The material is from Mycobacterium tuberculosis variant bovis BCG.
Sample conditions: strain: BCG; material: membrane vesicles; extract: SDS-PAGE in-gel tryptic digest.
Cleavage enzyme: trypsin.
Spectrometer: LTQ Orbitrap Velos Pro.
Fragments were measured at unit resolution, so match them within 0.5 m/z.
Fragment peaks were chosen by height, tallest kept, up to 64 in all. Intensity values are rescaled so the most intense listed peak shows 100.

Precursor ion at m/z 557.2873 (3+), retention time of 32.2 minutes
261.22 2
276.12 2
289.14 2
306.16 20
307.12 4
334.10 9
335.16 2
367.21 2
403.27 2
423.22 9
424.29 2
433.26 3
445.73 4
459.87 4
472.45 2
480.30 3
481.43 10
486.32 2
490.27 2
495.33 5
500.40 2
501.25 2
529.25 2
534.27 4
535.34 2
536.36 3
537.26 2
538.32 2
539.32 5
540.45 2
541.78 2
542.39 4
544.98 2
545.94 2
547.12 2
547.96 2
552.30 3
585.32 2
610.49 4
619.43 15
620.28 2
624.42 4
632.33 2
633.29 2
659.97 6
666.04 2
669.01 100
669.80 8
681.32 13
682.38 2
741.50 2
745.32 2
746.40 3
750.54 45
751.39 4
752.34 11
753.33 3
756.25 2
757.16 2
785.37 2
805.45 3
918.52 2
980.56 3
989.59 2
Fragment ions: y2 276.12 | y3 423.22 | y4 552.30 | y5 681.32 | y6 752.34 | y8 980.56 | y10++ 619.43 | y11++ 669.01 | y12++ 750.54 | b2 334.10 | b6 805.45 | b7 918.52 | b7++ 459.87 | b8++ 495.33 | b10++ 624.42 | a2 306.16 | y3 isotope 424.29 | y5 isotope 682.38 | y6 isotope 753.33
Best hit: [+57.0215]-IYVEKDIAEEFTR 85%
Mods: carbamidomethylation on the N-terminus
Molecular formula: C75H116N18O25
Calculated mass: 1668.8359 Da
Matched intensity: 67%
From protein: Putative succinate-semialdehyde dehydrogenase [NADP(+)] 2 (gabD2, P9WNX7)
Protein's organism: Mycobacterium tuberculosis